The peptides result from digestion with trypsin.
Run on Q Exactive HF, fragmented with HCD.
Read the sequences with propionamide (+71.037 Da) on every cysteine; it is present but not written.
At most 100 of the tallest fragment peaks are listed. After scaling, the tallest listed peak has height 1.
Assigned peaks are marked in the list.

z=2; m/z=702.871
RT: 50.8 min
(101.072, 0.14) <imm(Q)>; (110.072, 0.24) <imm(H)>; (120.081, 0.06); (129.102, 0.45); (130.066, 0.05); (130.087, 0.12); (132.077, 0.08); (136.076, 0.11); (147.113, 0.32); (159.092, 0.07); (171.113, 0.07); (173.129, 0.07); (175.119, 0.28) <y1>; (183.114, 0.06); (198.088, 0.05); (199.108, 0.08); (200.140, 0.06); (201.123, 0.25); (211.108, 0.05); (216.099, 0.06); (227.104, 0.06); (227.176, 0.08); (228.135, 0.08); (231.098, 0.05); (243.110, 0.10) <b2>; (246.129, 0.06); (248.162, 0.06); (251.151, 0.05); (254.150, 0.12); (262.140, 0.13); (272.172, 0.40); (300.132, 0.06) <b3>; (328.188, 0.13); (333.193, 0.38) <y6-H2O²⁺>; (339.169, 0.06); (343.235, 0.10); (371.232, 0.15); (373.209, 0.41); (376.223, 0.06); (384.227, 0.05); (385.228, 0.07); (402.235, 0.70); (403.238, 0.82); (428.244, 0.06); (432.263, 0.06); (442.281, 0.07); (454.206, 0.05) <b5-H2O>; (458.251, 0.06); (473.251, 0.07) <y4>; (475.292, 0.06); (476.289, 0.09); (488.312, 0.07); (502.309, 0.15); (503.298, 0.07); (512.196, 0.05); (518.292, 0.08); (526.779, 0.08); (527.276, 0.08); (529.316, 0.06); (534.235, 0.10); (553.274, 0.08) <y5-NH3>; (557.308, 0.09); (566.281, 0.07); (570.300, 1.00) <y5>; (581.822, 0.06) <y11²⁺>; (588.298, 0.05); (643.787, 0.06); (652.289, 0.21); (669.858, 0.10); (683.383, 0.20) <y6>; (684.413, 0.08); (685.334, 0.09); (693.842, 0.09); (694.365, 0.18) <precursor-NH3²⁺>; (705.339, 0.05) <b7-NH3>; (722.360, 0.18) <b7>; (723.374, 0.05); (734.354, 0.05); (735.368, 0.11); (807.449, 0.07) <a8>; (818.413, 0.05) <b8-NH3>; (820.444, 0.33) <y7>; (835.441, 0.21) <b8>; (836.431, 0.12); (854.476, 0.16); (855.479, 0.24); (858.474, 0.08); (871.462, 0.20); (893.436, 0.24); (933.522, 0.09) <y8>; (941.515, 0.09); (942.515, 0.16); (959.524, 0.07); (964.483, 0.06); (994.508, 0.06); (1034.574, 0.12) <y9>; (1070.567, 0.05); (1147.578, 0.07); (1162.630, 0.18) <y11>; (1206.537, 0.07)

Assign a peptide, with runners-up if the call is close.
1. NQGATIHLPPSNR [0.99]

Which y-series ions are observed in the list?
y1, y4, y5, y6, y7, y8, y9 and y11.

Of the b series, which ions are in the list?
b2, b3, b7 and b8.

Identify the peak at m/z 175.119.
m/z 175.119 = y1; the last residue (R), charge 1+.